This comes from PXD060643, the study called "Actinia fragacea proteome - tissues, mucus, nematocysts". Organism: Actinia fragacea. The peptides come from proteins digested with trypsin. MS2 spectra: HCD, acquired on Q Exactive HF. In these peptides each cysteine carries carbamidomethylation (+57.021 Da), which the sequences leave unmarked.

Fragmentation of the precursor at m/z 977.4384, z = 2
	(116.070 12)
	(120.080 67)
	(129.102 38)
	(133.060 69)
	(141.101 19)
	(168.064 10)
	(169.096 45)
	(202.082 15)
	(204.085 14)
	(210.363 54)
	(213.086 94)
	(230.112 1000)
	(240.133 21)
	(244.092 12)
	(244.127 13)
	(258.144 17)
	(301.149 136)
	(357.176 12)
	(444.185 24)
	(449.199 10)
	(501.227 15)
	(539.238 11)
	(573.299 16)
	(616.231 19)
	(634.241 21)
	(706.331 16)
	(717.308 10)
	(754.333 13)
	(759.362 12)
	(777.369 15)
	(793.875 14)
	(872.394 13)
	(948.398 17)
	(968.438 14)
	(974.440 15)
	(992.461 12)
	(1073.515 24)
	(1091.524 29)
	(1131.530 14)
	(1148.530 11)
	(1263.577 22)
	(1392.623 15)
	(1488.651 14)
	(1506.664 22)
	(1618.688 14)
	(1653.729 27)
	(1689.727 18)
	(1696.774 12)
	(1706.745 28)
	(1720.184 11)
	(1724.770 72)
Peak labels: {"133.060": "y1", "230.112": "y2", "301.149": "y3", "258.144": "b2", "706.331": "b6", "777.369": "b7", "992.461": "b9", "1091.524": "b10", "1263.577": "b12", "1392.623": "b13", "1506.664": "b15", "1653.729": "b16", "1724.770": "b17", "213.086": "y2-NH3", "240.133": "b2-H2O", "573.299": "b5-H2O", "759.362": "b7-H2O", "974.440": "b9-H2O", "1073.515": "b10-H2O", "1131.530": "b11-NH3", "1488.651": "b15-H2O", "1706.745": "b17-H2O", "1696.774": "a17", "968.438": "precursor-H2O^2+", "141.101": "int(AP-CO)", "169.096": "int(AP)", "244.092": "int(EGG)", "357.176": "int(GIDA)", "449.199": "int(YGID)", "120.080": "imm(F)"}
Potential peptides:
#1 EKYGIDATNVGDEGGFAPN, 99%
PTMs: none
Calculated mass: 1952.8752 Da
Error: -6.6 ppm
Share of listed intensity explained: 84%
Backbone bonds with an ion: 11 of 18
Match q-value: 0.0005
Cleavage: one end was not made by the enzyme